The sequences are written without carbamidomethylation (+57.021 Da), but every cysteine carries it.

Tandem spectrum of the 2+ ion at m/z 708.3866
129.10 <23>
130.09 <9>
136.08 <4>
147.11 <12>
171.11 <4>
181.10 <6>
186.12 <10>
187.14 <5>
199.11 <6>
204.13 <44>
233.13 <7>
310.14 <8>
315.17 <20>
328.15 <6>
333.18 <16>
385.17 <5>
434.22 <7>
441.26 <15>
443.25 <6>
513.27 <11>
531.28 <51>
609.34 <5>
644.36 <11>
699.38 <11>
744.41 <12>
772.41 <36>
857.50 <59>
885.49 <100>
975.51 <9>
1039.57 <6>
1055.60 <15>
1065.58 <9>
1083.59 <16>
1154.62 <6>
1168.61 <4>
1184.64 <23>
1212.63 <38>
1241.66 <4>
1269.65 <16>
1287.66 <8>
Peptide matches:
1. LGNRPAYLPTEGK (99%)
Molecular formula: C63H102N18O19 | Error: +1.3 ppm | Intensity explained: 95% | Bond coverage: 9 of 12 | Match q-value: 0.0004 | Stretches of unproven order: L1-G2, N3-R4, P5-A6
Ion assignments: 147.11 y1, 204.13 y2, 333.18 y3, 434.22 y4, 531.28 y5, 644.36 y6, 975.51 y9, 171.11 b2, 441.26 b4, 609.34 b6, 772.41 b7, 885.49 b8, 443.25 b8(2+), 1083.59 b10, 1212.63 b11, 1269.65 b12, 129.10 y1-H2O, 130.09 y1-NH3, 186.12 y2-H2O, 315.17 y3-H2O, 513.27 y5-H2O, 1065.58 b10-H2O, 744.41 a7, 857.50 a8, 1055.60 a10, 1184.64 a11, 1241.66 a12, 699.38 p-H2O(2+), 181.10 int PT-H2O, 199.11 int PT, 310.14 int PTE-H2O, 328.15 int PTE, 385.17 int PTEG, 136.08 Imm-Y

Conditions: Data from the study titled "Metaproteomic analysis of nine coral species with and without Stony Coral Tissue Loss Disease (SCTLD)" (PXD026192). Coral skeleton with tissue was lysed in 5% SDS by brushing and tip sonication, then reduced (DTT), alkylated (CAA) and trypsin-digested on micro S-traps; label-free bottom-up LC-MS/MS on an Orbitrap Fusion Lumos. The sample: organism: Meandrina meandrites; material: coral nubbin (tissue with skeleton). Digested with trypsin. MS instrument: Orbitrap Fusion Lumos.